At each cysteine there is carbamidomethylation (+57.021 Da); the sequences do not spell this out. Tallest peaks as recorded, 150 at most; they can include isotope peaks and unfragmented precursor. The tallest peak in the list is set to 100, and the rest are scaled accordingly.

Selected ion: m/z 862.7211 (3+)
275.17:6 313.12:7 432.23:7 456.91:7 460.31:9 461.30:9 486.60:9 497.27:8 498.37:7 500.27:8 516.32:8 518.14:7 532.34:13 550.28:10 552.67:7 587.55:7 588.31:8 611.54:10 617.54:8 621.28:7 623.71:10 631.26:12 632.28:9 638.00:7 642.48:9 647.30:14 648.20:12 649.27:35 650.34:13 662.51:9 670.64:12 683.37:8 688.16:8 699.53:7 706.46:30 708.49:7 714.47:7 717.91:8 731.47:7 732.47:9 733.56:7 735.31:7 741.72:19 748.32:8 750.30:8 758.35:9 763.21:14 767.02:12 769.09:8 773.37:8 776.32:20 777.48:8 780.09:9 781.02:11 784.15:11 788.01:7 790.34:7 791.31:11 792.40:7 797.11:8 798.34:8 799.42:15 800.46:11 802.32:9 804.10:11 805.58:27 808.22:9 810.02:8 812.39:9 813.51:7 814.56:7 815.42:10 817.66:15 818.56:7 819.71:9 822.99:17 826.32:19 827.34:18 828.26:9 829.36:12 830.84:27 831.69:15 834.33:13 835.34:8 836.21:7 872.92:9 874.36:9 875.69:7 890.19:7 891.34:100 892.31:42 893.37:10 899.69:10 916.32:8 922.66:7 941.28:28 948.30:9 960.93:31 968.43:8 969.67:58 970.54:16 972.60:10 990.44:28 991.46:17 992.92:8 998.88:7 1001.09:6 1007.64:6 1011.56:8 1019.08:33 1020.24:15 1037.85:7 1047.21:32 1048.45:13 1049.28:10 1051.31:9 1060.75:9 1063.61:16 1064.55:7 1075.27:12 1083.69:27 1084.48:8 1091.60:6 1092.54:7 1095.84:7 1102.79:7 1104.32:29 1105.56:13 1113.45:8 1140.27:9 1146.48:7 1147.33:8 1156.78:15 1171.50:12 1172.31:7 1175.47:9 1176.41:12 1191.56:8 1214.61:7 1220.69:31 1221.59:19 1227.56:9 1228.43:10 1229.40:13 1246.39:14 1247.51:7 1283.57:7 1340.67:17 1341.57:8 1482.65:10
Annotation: y(3) at 275.17 | y(6) at 532.34 | y(7) at 647.30 | y(8) at 776.32 | y(9) at 891.34 | y(10) at 990.44 | y(11) at 1104.32 | y(12) at 1175.47 | y(13)^2 at 623.71 | y(20)^2 at 969.67 | y(21)^2 at 1019.08 | y(22)^2 at 1083.69 | y(23)^2 at 1140.27 | b(5) at 550.28 | b(6) at 649.27 | b(12) at 1227.56 | b(13) at 1340.67 | b(14)^2 at 706.46 | b(15) at 1482.65 | b(21)^2 at 1063.61 | b(25)^2 at 1220.69 | y(8)-H2O at 758.35 | b(6)-H2O at 631.26 | a(6) at 621.28 | a(8) at 735.31 | b(9)-H2O or y(9)-NH3 at 874.36 | b(6) 13C at 650.34 | y(8) 13C at 777.48 | y(10) 13C at 991.46
Top hit: GSYIEVGGEDYGIAANVDEDAGEGAK
Reliability: secure
Modified residues: none | Bonds covered: 16 of 25 | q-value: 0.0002 | Protein match: Translationally controlled tumor protein (TCTP) (TCDM_14344, V5DBM6) | Protein positions: 33-58 | Organism: Trypanosoma cruzi | Order not fixed by the main ion series: G1-Y3, G7-G12, G22-E23, G24-A25

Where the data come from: Sample from Trypanosoma cruzi Dm28c. Sample details: strain: Dm28c; genotype: wild type. Proteins were digested with trypsin. Mass spectrometer: LTQ Orbitrap XL ETD. The fragment scans are low resolution (about ±0.5 m/z).